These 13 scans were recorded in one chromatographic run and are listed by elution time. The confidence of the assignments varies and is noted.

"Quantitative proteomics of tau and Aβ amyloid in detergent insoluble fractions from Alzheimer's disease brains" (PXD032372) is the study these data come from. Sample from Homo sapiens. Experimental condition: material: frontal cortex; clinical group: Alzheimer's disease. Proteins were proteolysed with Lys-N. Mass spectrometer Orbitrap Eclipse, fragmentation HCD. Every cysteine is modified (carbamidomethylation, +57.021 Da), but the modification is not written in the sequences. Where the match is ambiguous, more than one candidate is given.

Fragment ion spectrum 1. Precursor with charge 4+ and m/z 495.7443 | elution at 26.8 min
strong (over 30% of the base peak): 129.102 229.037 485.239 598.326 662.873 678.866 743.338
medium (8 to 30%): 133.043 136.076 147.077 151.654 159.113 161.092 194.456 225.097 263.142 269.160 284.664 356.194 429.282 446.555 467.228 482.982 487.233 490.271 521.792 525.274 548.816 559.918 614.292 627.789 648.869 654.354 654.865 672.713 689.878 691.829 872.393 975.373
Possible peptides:
1) KLQDKQEHCSQLESHL [0.90]
Assignments:
133.043 Imm-C(cam)
269.160 y2
356.194 y3
467.228 y4-H2O
485.239 y4
487.233 y8^2
598.326 y5
627.789 b10^2
691.829 b11^2

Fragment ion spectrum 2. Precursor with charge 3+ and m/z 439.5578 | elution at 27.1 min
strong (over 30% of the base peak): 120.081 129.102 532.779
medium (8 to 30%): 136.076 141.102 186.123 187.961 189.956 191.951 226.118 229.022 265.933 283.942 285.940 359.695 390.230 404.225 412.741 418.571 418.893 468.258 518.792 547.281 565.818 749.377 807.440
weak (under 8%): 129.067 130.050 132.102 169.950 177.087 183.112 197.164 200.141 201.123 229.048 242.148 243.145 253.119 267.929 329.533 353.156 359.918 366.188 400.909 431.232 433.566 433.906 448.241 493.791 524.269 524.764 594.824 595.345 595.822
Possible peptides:
1) KNIQVSHQEFS [0.90]
Assignments:
120.081 Imm-F
226.118 b2-NH3
243.145 b2
253.119 y2
353.156 internal SHQ
404.225 b7^2
468.258 b8^2
524.269 b9-NH3^2
532.779 b9^2
807.440 b7

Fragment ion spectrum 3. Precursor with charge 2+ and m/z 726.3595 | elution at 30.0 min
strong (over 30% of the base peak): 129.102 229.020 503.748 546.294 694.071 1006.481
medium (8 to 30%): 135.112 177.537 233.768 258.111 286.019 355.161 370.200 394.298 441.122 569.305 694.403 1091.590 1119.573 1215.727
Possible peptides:
1) KREFTESQLQEG [0.60]
2) something unlisted [0.40]
Assignments:
503.748 b8^2
1006.481 b8
1091.590 a9
1119.573 b9

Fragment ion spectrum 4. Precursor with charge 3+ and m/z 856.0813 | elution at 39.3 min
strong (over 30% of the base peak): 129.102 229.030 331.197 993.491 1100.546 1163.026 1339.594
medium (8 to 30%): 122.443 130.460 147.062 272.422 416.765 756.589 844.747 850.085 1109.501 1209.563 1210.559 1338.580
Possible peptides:
1) KLEAIEDDSVKETDSSSASAATPSK [0.90]
Assignments:
129.102 y1-H2O
331.197 y3
850.085 precursor-H2O^3
993.491 y11
1100.546 b10
1109.501 b22-H2O^2
1163.026 y23^2
1209.563 y13
1210.559 b24^2
1338.580 y14
1339.594 y14+i

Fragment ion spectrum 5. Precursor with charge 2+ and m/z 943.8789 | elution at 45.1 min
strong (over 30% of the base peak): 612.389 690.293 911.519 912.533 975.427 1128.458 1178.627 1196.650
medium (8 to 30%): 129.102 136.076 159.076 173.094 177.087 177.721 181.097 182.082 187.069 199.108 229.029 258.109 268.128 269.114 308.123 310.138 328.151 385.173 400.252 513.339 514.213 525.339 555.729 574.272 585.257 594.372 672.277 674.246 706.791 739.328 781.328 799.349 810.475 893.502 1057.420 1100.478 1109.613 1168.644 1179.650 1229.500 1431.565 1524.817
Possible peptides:
1) KSDSGTYGCTATSNMGSY [0.90]
Assignments:
136.076 Imm-Y
182.082 y1
199.108 b2-NH3
269.114 y2
308.123 y3-H2O
555.729 b11-H2O^2
706.791 b14-H2O^2
739.328 b7
781.328 b15^2
1057.420 b10
1128.458 b11
1229.500 b12
Another precursor seems to contribute: KPVTVSPTTPTSPTEGEAS/2 at m/z 943.47, with y2 177.087, b5 525.339, y7 690.293, b8 810.475, b9 911.519, y10 975.427, b12 1196.650

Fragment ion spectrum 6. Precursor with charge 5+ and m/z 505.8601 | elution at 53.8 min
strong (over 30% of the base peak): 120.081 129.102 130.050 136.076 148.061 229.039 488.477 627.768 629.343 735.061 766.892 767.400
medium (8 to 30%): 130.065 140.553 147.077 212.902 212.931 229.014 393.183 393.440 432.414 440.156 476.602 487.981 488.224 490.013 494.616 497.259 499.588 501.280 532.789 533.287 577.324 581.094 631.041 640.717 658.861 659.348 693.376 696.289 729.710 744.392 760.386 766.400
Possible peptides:
1) KAARARQEELYSELQARETFE [0.90]
Assignments:
120.081 Imm-F
130.050 y1-H2O
136.076 Imm-Y
148.061 y1
497.259 y8^2
577.324 b10^2
658.861 b11^2
693.376 b12-H2O^2
744.392 b19^3
766.892 b13^2
767.400 b13^2+i

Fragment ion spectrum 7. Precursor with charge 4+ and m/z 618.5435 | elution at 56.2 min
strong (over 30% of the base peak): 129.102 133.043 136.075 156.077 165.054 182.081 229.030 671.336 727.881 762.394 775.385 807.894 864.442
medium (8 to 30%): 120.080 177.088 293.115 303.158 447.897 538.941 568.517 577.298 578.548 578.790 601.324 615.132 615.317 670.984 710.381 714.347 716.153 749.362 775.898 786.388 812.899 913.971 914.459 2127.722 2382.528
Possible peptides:
1) KKSPSEARQDVDLCLVSSCEY [0.90]
Assignments:
129.102 b2^2
133.043 Imm-C(cam)
136.075 Imm-Y
182.081 y1
293.115 y2-H2O
447.897 b12^3
538.941 b14^3
671.336 b12^2
710.381 b7-H2O
727.881 b13^2
807.894 b14^2
864.442 b15^2
913.971 b16^2

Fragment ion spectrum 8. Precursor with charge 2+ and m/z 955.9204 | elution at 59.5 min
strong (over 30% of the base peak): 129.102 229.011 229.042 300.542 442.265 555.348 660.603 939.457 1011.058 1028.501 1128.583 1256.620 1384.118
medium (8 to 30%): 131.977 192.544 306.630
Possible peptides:
1) KDVVIQDDDVECTM[Oxidation]VE [0.90]
Assignments:
442.265 b4
555.348 b5
1028.501 b9
1256.620 b11

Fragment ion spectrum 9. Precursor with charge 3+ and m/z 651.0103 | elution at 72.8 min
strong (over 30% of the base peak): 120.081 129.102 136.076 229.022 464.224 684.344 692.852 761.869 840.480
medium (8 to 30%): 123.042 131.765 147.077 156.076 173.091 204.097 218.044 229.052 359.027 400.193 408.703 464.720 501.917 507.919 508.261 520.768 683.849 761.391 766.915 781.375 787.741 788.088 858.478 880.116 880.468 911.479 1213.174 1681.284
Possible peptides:
1) KDRDHFQLGSLSHLLNA [0.90]
Assignments:
120.081 Imm-F
204.097 y2
400.193 b6^2
464.224 b7^2
520.768 b8^2
683.849 b12-H2O^2
684.344 b12-NH3^2
692.852 b12^2
761.391 b13^2
781.375 b6-H2O
911.479 y9

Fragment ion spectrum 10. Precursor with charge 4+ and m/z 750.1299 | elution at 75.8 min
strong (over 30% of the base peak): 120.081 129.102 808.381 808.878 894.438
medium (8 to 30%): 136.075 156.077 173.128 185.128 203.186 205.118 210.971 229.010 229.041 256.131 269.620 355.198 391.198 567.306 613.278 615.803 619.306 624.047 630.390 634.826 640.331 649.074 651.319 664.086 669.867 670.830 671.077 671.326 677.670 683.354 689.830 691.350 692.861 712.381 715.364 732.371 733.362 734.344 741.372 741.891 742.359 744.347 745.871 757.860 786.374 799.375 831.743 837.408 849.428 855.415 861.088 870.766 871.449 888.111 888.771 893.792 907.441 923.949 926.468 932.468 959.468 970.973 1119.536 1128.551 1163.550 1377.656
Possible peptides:
1) KFDPYEHEALFHTPVEGKEPGTVALVS [0.90]
Assignments:
120.081 Imm-F
136.075 Imm-Y
205.118 y2
256.131 internal PGT
355.198 internal KEP
391.198 b3
615.803 b10^2
640.331 internal PVEGKE
651.319 b5
745.871 precursor-NH3^4
757.860 b12^2
799.375 b13-H2O^2
808.381 b13^2
808.878 b13^2+i
837.408 b22^3
970.973 b16^2
1119.536 b19-NH3^2
1377.656 b11

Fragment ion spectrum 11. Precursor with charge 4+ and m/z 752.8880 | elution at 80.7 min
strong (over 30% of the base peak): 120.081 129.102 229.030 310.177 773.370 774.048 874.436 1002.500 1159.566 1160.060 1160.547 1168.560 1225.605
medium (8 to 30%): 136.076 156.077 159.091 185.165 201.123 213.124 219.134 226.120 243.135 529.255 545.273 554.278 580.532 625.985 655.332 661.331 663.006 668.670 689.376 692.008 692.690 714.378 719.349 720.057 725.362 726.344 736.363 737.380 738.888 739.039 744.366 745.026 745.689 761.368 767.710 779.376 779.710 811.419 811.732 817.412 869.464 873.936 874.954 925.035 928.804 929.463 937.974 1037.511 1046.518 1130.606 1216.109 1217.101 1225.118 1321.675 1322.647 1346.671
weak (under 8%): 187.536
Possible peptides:
1) KKICDFENASKPQSIQESTGSIIEVLS [0.90]
Assignments:
120.081 Imm-F
129.102 b2^2
201.123 y2-H2O
219.134 y2
545.273 b14^3
661.331 b11^2
668.670 b17^3
779.376 b21^3
779.710 b21^3+i
817.412 b14^2
873.936 b15^2
874.436 b15^2+i
929.463 b16-NH3^2
937.974 b16^2
1002.500 b17^2
1037.511 b18-NH3^2
1159.566 b21-H2O^2
1160.060 b21-NH3^2
1168.560 b21^2
1216.109 b22-H2O^2
1225.118 b22^2
1321.675 b11

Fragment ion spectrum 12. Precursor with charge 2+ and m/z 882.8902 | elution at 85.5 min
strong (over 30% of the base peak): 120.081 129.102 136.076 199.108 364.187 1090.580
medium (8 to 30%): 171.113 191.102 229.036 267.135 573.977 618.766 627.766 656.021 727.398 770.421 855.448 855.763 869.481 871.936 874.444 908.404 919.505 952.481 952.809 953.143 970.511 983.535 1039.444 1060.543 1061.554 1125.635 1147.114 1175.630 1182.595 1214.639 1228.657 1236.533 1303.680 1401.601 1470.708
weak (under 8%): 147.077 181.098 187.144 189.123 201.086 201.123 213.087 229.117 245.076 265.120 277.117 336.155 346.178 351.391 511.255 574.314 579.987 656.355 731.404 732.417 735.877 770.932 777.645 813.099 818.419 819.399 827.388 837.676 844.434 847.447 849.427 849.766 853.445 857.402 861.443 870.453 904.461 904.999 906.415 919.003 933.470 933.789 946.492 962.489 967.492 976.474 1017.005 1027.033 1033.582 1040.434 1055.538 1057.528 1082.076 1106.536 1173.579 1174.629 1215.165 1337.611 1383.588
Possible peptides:
1) KQM[Oxidation]FGNADMNTFPTF [0.85]
2) KQMFGNADM[Oxidation]NTFPTF [0.05]
Too few site-determining ions to place the modification firmly.
Assignments under the best match:
120.081 Imm-F
267.135 y2
346.178 y3-H2O
364.187 y3
511.255 y4
618.766 b11-H2O^2
627.766 b11^2
857.402 y7
908.404 b8
1039.444 b9
1236.533 b11-H2O
1383.588 b12-H2O
1401.601 b12

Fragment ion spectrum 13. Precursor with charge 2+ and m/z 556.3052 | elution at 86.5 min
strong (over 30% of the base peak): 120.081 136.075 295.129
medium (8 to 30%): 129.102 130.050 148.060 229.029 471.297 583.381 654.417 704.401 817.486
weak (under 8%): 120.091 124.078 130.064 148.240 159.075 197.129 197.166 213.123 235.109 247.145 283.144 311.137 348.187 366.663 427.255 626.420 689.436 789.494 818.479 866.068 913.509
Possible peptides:
1) KVELIAYFE [0.99]
Assignments:
120.081 Imm-F
130.050 y1-H2O
136.075 Imm-Y
148.060 y1
235.109 internal AY
283.144 internal YF-CO
295.129 y2
311.137 internal YF
427.255 internal ELIA
583.381 b5
626.420 a6
654.417 b6
817.486 b7